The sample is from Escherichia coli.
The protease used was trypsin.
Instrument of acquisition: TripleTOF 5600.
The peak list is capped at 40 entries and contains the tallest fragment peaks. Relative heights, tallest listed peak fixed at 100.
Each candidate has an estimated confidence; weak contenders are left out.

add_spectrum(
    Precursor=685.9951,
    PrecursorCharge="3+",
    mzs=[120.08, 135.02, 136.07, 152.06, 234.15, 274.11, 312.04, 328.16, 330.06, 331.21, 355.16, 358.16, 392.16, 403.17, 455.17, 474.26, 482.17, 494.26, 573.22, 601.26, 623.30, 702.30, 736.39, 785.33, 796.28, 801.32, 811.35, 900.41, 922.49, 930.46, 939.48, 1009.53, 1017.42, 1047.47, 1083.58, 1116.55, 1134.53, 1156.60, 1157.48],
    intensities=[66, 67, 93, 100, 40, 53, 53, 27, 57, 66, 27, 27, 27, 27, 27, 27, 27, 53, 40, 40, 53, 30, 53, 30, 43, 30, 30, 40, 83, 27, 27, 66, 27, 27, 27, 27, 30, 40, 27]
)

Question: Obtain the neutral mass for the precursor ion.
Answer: 2054.963 Da, obtained as 3 × (m/z − 1.00728).

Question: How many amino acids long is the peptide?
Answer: The peptide has 17 residues.

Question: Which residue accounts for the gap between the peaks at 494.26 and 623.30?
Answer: The observed gap, 129.04, agrees with the residue mass of glutamate (E), 129.04.

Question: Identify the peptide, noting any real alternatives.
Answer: {"AEENEEVVFSWIEYPSK": 0.99}

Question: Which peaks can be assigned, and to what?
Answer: y2+ at 234.15, y4+ at 494.26, b5+ at 573.22, y5+ at 623.30, y6+ at 736.39, b7+ at 801.32, b8+ at 900.41, b9+ at 1047.47

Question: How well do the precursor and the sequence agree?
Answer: From the calculated m/z, 685.9897, an error of +7.9 ppm follows.